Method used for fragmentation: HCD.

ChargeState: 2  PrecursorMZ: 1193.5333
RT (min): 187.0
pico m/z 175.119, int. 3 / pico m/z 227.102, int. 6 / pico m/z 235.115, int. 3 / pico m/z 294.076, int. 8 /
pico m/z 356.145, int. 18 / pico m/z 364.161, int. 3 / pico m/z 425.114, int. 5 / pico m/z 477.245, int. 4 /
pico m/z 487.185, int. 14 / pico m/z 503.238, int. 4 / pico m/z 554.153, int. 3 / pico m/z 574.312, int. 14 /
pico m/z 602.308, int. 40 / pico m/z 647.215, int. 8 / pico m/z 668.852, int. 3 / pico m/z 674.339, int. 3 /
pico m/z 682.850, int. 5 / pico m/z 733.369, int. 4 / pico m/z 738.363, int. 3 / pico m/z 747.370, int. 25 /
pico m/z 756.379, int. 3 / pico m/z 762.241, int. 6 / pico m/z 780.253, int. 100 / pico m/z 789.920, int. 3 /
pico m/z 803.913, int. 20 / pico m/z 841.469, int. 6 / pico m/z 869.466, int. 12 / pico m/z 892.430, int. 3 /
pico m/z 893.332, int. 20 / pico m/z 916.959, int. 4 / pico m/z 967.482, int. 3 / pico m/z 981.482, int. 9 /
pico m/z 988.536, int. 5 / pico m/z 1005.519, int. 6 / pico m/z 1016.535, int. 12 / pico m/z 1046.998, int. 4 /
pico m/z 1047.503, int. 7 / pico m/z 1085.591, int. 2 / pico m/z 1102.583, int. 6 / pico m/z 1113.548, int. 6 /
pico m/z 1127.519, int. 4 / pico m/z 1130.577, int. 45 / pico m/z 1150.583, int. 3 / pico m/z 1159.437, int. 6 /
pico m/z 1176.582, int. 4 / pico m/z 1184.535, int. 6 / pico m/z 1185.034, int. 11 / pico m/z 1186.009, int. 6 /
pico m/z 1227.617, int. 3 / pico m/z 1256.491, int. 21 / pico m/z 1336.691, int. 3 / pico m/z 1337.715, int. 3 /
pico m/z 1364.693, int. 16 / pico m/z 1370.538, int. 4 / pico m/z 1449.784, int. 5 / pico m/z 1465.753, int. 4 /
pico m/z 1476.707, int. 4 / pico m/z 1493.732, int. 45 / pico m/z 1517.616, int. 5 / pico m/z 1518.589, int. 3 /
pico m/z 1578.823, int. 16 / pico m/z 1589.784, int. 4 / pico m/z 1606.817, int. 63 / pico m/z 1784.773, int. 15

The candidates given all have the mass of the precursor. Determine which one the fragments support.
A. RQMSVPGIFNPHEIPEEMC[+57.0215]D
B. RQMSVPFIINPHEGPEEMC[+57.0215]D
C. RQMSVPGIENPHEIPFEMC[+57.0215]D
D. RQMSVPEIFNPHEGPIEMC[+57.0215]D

A, that is, RQMSVPGIFNPHEIPEEMC[+57.0215]D.

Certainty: near certain
Peaks accounted for: 227.102: internal PE, 294.076: y2, 356.145: internal PEE, 364.161: internal PHE, 425.114: y3, 477.245: internal PHEI, 487.185: internal PEEM, 503.238: b4, 554.153: y4, 574.312: a5, 602.308: b5, 647.215: internal PEEMC[+57.0215], 674.339: b12-NH3²⁺, 682.850: b12²⁺, 738.363: b7-H2O, 747.370: b13²⁺, 756.379: b7, 762.241: y6-H2O, 780.253: y6, 803.913: b14²⁺, 841.469: a8, 869.466: b8, 893.332: y7, 916.959: b16²⁺, 981.482: b17²⁺, 988.536: a9, 1016.535: b9, 1046.998: b18²⁺, 1047.503: b18²⁺ 13C, 1102.583: a10, 1113.548: b10-NH3, 1130.577: b10, 1159.437: y9, 1184.535: prec-H2O²⁺, 1185.034: prec-NH3²⁺, 1227.617: b11, 1256.491: y10, 1336.691: a12, 1364.693: b12, 1370.538: y11, 1476.707: b13-NH3, 1493.732: b13, 1517.616: y12, 1578.823: a14, 1589.784: b14-NH3, 1606.817: b14, 1784.773: y15